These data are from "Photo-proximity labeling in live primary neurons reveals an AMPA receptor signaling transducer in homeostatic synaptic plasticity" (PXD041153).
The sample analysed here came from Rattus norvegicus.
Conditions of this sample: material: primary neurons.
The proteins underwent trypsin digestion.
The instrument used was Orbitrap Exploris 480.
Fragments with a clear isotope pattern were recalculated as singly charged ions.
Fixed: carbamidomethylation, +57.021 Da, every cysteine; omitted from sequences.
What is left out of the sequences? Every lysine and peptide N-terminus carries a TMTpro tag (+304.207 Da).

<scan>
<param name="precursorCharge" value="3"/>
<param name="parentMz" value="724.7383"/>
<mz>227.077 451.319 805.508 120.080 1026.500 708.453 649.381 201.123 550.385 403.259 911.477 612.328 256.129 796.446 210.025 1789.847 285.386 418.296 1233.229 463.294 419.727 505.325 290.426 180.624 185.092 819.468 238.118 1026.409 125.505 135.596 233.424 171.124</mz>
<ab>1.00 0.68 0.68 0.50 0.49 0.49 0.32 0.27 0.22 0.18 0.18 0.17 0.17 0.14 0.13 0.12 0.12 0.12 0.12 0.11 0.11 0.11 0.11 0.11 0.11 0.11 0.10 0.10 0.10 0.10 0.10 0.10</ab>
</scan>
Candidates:
- LSSGFDDIDLPSAVK [99%]
Modifications: only the fixed ones; Molecular formula: C85[13C]14H160N18[15N]4O31; Monoisotopic mass: 2171.1971 Da; Precursor mass error: -1.9 ppm; Bond coverage: 10 of 14; Neutral mass: 2171.193 Da; Residues the ladder does not order: S3-G4, I8-L10, S12-A13
Peaks accounted for: 120.080 imm(F), 185.092 int. PS, 238.118 int. PSA-H2O, 256.129 int. PSA, 403.259 y(5)^2+, 418.296 b(1), 451.319 y(1), 505.325 b(2), 550.385 y(2), 649.381 b(4), 708.453 y(4), 796.446 b(5), 805.508 y(5), 911.477 b(6), 1026.500 b(7)